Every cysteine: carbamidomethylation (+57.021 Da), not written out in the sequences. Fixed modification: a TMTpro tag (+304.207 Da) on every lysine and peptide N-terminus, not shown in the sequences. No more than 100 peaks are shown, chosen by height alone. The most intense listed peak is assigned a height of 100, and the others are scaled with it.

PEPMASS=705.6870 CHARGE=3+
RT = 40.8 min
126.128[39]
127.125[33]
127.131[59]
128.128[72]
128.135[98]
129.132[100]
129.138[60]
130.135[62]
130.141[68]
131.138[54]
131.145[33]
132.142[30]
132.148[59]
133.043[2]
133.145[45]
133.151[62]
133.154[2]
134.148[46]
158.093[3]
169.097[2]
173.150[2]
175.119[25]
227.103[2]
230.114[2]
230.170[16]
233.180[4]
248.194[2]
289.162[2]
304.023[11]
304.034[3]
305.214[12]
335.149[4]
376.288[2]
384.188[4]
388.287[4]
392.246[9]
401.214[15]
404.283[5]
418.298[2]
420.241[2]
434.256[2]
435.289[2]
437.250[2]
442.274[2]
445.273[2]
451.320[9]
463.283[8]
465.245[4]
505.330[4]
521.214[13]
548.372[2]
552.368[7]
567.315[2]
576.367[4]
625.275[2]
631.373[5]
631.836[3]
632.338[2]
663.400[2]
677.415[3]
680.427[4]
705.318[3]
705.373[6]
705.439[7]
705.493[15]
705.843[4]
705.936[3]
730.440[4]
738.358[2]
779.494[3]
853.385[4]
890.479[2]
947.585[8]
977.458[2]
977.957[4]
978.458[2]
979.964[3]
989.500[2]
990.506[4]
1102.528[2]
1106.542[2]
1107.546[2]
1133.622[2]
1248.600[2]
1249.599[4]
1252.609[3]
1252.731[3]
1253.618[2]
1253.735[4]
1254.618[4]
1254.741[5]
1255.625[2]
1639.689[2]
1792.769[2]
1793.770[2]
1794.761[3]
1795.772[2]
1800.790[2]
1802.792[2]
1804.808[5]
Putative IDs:
1. CCLDEGKNEPER 0.99
Modifications: only the fixed ones; Share of listed intensity explained: 79%; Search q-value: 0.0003; Protein: Aldehyde oxidase 3 (Aox3, Q5QE80); Protein positions: 182-193; Organism: Rattus norvegicus
Peak identities: 126.128 tag reporter, 127.125 tag reporter, 127.131 tag reporter, 128.128 tag reporter, 128.135 tag reporter, 129.132 tag reporter, 129.138 tag reporter, 130.135 tag reporter, 130.141 tag reporter, 131.138 tag reporter, 131.145 tag reporter, 132.142 tag reporter, 132.148 tag reporter, 133.043 imm(C(cam)), 133.145 tag reporter, 133.151 tag reporter, 133.154 tag reporter, 134.148 tag reporter, 158.093 y1-NH3, 175.119 y1, 305.214 intact tag, 384.188 y3-NH3, 401.214 y3, 437.250 a1, 465.245 b1, 567.315 y7(2+), 625.275 b2, 631.836 y8(2+), 632.338 y8(2+) 13C, 738.358 b3, 853.385 b4, 1133.622 y7

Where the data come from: This sample is of Rattus norvegicus origin. Sample details: strain: Wistar (RjHan:WI), male; material: liver; fraction: 2. Cleaved with trypsin. Note that the data were acquired on Q Exactive HF with HCD fragmentation.